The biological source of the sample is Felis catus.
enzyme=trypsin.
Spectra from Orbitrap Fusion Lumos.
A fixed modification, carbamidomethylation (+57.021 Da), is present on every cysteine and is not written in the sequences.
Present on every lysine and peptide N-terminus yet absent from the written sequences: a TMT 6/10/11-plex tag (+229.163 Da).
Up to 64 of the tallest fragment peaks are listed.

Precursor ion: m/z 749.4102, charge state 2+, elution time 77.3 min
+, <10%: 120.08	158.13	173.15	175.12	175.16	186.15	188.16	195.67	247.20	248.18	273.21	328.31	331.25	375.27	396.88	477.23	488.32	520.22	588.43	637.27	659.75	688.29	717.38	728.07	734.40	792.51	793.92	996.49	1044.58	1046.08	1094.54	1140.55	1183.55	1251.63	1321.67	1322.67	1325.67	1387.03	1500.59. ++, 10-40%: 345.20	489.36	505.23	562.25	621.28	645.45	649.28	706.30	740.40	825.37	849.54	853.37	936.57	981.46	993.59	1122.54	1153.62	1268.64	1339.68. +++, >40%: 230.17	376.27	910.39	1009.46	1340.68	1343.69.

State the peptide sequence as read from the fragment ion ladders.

Precursor at m/z 749.4102 and 2+, hence neutral mass 1496.806 Da.

y series, read from the C-terminus, starting from water plus a proton (19.018):
y1 376.27: +357.25 = K(+229.16)
y2 489.36: +113.09 = L/I
y3 588.43: +99.07 = V
y4 645.45: +57.02 = G
y5 792.51: +147.06 = F
y6 849.54: +57.03 = G
y7 936.57: +87.03 = S
y8 993.59: +57.02 = G
y9 1153.62: +160.03 = C(+57.02)
From the final y ion to the full peptide (MH+): 344.19 = D with the terminal +229.16

Take a proton (1.007) as the start and read the b series from the N-terminus:
b1 345.20: +344.19 = D with the terminal +229.16
b2 505.23: +160.03 = C(+57.02)
b3 562.25: +57.02 = G
b4 649.28: +87.03 = S
b5 706.30: +57.02 = G
b6 853.37: +147.07 = F
b7 910.39: +57.02 = G
b8 1009.46: +99.07 = V
b9 1122.54: +113.08 = L/I
Step from the last b ion to MH+ less water: 357.26 = K(+229.16)

Calculated mass 1496.806 Da; matched peptide DCGSGFGVIK. Note that the steps do not separate L from I.

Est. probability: 0.99
Peak labels:
  120.08 F immonium
  230.17 whole tag
  345.20 b(1)+
  376.27 y(1)+
  477.23 a(2)+
  489.36 y(2)+
  505.23 b(2)+
  562.25 b(3)+
  588.43 y(3)+
  621.28 a(4)+
  645.45 y(4)+
  649.28 b(4)+
  688.29 b(5)-H2O+
  706.30 b(5)+
  740.40 precursor-H2O++
  792.51 y(5)+
  825.37 a(6)+
  849.54 y(6)+
  853.37 b(6)+
  910.39 b(7)+
  936.57 y(7)+
  981.46 a(8)+
  993.59 y(8)+
  1009.46 b(8)+
  1094.54 a(9)+
  1122.54 b(9)+
  1153.62 y(9)+